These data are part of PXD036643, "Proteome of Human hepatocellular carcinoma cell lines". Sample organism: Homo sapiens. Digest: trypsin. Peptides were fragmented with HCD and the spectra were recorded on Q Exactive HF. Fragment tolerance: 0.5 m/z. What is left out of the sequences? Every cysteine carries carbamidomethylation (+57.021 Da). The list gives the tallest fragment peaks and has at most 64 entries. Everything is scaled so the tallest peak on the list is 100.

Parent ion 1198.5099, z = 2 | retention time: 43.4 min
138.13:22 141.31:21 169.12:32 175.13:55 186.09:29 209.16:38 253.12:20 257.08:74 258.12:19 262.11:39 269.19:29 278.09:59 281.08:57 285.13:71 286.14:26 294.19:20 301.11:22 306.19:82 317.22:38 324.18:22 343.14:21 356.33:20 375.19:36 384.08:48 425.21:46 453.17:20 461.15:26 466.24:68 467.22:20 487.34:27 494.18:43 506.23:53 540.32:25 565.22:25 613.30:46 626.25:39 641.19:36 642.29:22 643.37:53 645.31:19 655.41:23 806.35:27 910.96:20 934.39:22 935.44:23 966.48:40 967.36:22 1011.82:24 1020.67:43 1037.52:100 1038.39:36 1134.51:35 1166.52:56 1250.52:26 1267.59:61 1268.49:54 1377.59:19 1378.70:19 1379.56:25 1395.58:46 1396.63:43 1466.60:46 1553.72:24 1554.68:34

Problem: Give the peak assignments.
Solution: y1 175.13, y2 262.11, y3 375.19, y4 506.23, y5 643.37, y6 806.35, y7 966.48, y8 1037.52, y9 1166.52, y10 1267.59, y11 1395.58, y12 1466.60, y13 1553.72, y17(2+) 1020.67, b3 286.14, b5 494.18, b6 641.19, b11(2+) 565.22, y10-NH3 1250.52, y11-H2O 1377.59, a5 466.24, a6 613.30, y7 13C 967.36, y8 13C 1038.39, y10 13C 1268.49, y11 13C 1396.63

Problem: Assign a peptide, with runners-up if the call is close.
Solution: GMPAHFSDSAQTEACYHMLSR - very high

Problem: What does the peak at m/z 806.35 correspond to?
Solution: m/z: 806.35 | Ion: y6 | Description: the last 6 residues (YHMLSR), charge 1+